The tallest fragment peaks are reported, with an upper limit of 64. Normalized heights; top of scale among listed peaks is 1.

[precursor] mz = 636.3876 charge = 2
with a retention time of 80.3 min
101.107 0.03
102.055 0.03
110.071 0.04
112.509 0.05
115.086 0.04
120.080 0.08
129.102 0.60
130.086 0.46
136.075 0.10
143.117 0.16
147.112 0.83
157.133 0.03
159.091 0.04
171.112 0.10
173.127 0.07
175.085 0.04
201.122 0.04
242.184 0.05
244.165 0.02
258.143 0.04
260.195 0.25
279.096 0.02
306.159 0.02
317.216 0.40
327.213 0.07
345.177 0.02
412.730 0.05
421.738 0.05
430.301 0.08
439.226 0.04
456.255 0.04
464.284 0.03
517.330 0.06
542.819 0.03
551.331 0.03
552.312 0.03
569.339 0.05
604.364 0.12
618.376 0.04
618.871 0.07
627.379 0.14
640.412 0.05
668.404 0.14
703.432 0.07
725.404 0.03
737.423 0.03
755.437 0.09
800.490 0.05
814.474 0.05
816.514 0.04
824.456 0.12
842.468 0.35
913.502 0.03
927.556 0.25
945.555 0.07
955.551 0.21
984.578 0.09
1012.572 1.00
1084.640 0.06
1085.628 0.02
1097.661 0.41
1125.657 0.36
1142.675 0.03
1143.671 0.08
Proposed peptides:
  AVRELVSSLGLK [0.99]
Modifications: none; Formula: C56H102N16O17; Explained intensity: 89%; Cleavages seen: 10 of 11; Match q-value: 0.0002; Neutral mass: 1270.761 Da
Fragment assignments:
101.107 0.03 imm(K)
102.055 0.03 imm(E)
110.071 0.04 ?
112.509 0.05 ?
115.086 0.04 ?
120.080 0.08 ?
129.102 0.60 y(1)-H2O
130.086 0.46 y(1)-NH3
136.075 0.10 ?
143.117 0.16 a(2)
147.112 0.83 y(1)
157.133 0.03 ?
159.091 0.04 ?
171.112 0.10 b(2)
173.127 0.07 internal SL-CO
175.085 0.04 ?
201.122 0.04 internal SL
242.184 0.05 y(2)-H2O
244.165 0.02 ?
258.143 0.04 internal SLG
260.195 0.25 y(2)
279.096 0.02 ?
306.159 0.02 ?
317.216 0.40 y(3)
327.213 0.07 b(3)
345.177 0.02 internal SSLG
412.730 0.05 b(8)-H2O²⁺
421.738 0.05 b(8)²⁺
430.301 0.08 y(4)
439.226 0.04 b(4)-NH3
456.255 0.04 b(4)
464.284 0.03 ?
517.330 0.06 y(5)
542.819 0.03 y(10)-NH3²⁺
551.331 0.03 y(10)²⁺
552.312 0.03 b(5)-NH3
569.339 0.05 b(5)
604.364 0.12 y(6)
618.376 0.04 ?
618.871 0.07 ?
627.379 0.14 prec-H2O²⁺
640.412 0.05 a(6)
668.404 0.14 b(6)
703.432 0.07 y(7)
725.404 0.03 ?
737.423 0.03 b(7)-H2O
755.437 0.09 b(7)
800.490 0.05 ?
814.474 0.05 a(8)
816.514 0.04 y(8)
824.456 0.12 b(8)-H2O
842.468 0.35 b(8)
913.502 0.03 ?
927.556 0.25 a(9)
945.555 0.07 y(9)
955.551 0.21 b(9)
984.578 0.09 a(10)
1012.572 1.00 b(10)
1084.640 0.06 y(10)-NH3
1085.628 0.02 ?
1097.661 0.41 a(11)
1125.657 0.36 b(11)
1142.675 0.03 ?
1143.671 0.08 ?

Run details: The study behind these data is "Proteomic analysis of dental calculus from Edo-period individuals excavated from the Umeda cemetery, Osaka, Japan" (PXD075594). Experimental condition: organism: Homo sapiens; material: dental calculus (archaeological). The protein sample was treated with trypsin for digestion. For these measurements the instrument was Q Exactive Plus and fragmentation was done by HCD.